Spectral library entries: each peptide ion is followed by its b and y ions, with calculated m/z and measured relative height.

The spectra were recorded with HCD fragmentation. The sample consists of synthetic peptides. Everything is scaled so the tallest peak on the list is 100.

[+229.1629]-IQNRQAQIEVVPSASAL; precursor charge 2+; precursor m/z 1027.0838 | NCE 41
132.1019 3 y1
203.1390 5 y2
290.1711 1 y3
343.2543 8 b1
471.3128 5 b2
545.2930 4 y6
585.3558 3 b3
591.3513 16 b8(2+)
655.8726 100 b9(2+)
705.4067 18 b10(2+)
741.4569 5 b4
754.9410 6 b11(2+)
940.5526 3 b6
1068.6112 4 b7
1181.6952 1 b8
1310.7378 15 b9
1409.8063 4 b10
1508.8746 1 b11

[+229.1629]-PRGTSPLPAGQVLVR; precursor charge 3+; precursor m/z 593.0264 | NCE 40
175.1190 39 y1
242.1657 3 b2(2+)
270.6764 1 b3(2+)
274.1874 4 y2
307.7029 2 y5(2+)
321.2003 4 b4(2+)
364.7163 17 b5(2+)
387.2714 6 y3
413.2426 24 b6(2+)
420.2585 7 y8(2+)
469.7847 20 b7(2+)
483.3241 3 b2
486.3398 8 y4
518.3110 3 b8(2+)
540.3455 2 b3
553.8296 5 b9(2+)
582.3403 6 b10(2+)
614.3984 5 y5
641.3932 3 b4
646.3696 12 b11(2+)
671.4199 32 y6
695.9039 2 b12(2+)
728.4252 16 b5
742.4570 43 y7
752.4459 3 b13(2+)
825.4780 6 b6
839.5098 100 y8
938.5621 19 b7
952.5938 6 y9
1049.6466 5 y10
1136.6786 2 y11
1163.6735 1 b10
1294.7478 1 y13

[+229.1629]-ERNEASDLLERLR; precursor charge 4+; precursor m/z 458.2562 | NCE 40
175.1190 36 y1
222.6557 10 y3(2+)
258.1606 7 b2(2+)
288.2030 11 y2
315.1821 5 b3(2+)
343.7190 6 y5(2+)
359.2128 5 b1
379.7034 12 b4(2+)
400.2610 51 y6(2+)
415.2219 3 b5(2+)
501.2906 18 y8(2+)
515.3139 2 b2
516.2514 100 b7(2+)
536.8091 13 y9(2+)
552.6353 3 b12(3+)
572.7935 11 b8(2+)
601.3304 6 y10(2+)
658.3519 4 y11(2+)
693.8568 2 b10(2+)

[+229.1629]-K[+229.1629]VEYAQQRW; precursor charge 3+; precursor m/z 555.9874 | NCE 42
205.0972 15 y1
294.2177 41 b1(2+)
343.7519 18 b2(2+)
361.1983 8 y2
408.2732 100 b3(2+)
489.2568 3 y3
489.8049 58 b4(2+)
525.3234 46 b5(2+)
587.4281 7 b1
589.3527 27 b6(2+)
617.3154 7 y4
653.3820 15 b7(2+)
686.4965 2 b2
688.3525 11 y5
815.5391 6 b3
851.4158 16 y6
978.6024 3 b4
980.4584 8 y7
1049.6395 3 b5
1079.5269 8 y8

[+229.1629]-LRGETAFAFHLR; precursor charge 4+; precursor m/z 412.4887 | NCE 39
175.1190 100 y1
213.1346 49 y3(2+)
250.1813 10 b2(2+)
278.6920 4 b3(2+)
286.6688 5 y4(2+)
288.2030 77 y2
322.1874 2 y5(2+)
343.2133 32 b4(2+)
343.2543 10 b1
393.7372 61 b5(2+)
425.2619 64 y3
429.2558 68 b6(2+)
499.3554 3 b2
502.7899 36 b7(2+)
538.3085 9 b8(2+)
572.3303 29 y4
643.3674 18 y5
786.4671 17 b5
790.4359 3 y6
857.5042 34 b6
861.4730 2 y7
1004.5726 10 b7
1075.6097 4 b8

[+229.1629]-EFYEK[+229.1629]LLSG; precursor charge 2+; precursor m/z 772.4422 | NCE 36
359.2128 79 b1
506.2812 45 b2
578.3262 87 b5(2+)
634.8682 100 b6(2+)
669.3445 33 b3
691.4102 79 b7(2+)
734.9262 28 b8(2+)
746.4974 38 y5
798.3871 71 b4
875.5400 23 y6
1038.6033 30 y7
1185.6716 45 y8

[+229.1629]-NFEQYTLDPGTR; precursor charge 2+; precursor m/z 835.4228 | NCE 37
175.1190 8 y1
344.2131 10 b1
430.2408 100 y4
491.2816 5 b2
620.3242 12 b3
748.3827 11 b4
911.4460 5 b5
1012.4937 4 b6
1125.5778 2 b7
1240.6047 13 b8

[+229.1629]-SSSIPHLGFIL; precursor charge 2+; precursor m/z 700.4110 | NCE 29
245.1860 2 y2
419.7346 48 b6(2+)
476.2767 28 b7(2+)
491.2663 3 b3
504.7874 49 b8(2+)
562.3599 3 y5
578.3217 100 b9(2+)
604.3503 28 b4
634.8636 70 b10(2+)
699.4188 2 y6
701.4031 3 b5
796.4716 11 y7
838.4620 16 b6
951.5461 2 b7

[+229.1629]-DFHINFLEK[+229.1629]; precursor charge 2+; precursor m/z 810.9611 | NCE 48
345.1971 100 b1
376.2757 23 y1
428.7294 2 b5(2+)
492.2656 53 b2
505.3183 11 y2
618.4024 7 y3
629.3245 45 b3
742.4086 6 b4
765.4708 4 y4
856.4515 9 b5
879.5137 6 y5
992.5978 2 y6
1003.5199 2 b6

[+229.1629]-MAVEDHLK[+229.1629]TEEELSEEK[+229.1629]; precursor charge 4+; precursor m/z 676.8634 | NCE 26
361.2001 7 y4(2+)
376.2757 25 y1
456.7260 15 b6(2+)
461.6004 10 b8(3+)
495.2830 5 b9(3+)
505.3183 37 y2
513.2680 8 b7(2+)
538.2972 13 b10(3+)
581.3113 21 b11(3+)
624.3256 69 b12(3+)
634.3609 31 y3
644.0226 5 y12(3+)
660.3588 8 b4
662.0203 100 b13(3+)
682.3649 9 y13(3+)
691.0309 33 b14(3+)
721.3929 52 y4
734.0451 30 b15(3+)
775.3857 8 b5
777.0593 19 b16(3+)
834.4770 7 y5
840.4588 15 y10(2+)
871.4634 6 b11(2+)
897.0009 9 y11(2+)
935.9847 15 b12(2+)
963.5196 4 y6
992.5267 11 b13(2+)